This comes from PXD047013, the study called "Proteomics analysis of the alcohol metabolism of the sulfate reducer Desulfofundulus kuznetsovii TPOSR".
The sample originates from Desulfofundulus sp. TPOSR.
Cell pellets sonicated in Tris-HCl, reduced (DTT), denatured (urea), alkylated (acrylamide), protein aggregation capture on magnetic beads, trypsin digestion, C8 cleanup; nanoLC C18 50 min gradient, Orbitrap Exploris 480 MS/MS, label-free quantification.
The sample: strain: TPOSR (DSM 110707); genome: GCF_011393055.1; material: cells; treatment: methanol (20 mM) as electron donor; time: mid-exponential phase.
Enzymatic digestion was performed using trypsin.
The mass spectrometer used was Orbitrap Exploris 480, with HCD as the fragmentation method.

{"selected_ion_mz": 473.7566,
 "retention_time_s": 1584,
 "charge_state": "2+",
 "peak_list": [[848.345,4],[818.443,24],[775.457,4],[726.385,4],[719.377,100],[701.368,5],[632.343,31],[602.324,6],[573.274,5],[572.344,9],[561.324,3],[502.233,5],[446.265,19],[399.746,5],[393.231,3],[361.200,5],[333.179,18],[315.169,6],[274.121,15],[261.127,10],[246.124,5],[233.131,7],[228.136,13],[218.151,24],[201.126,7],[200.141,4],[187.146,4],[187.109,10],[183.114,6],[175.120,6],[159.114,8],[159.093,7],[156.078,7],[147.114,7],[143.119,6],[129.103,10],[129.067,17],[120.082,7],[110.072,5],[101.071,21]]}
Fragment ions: {"147.114": "y1", "218.151": "y2", "333.179": "y3", "446.265": "y4", "632.343": "y5", "719.377": "y6", "818.443": "y7", "129.067": "b2", "228.136": "b3", "315.169": "b4", "129.103": "y1-H2O", "201.126": "y2-NH3", "701.368": "y6-H2O", "101.071": "a2", "200.141": "a3", "159.114": "int. VS-CO", "187.109": "int. VS", "246.124": "int. SW-CO", "274.121": "int. SW", "502.233": "int. SWLD", "159.093": "Imm-W"}
Peptide candidates:
* GAVSWLDAK - almost certain, 99%
Mods: none
Formula: C43H67N11O13
Theoretical neutral mass: 945.4920 Da
Mass error: +7.0 ppm
Bonds covered: 7 of 8
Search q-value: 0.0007
Termini: one end was not made by the enzyme
Order taken from the database: G1-A2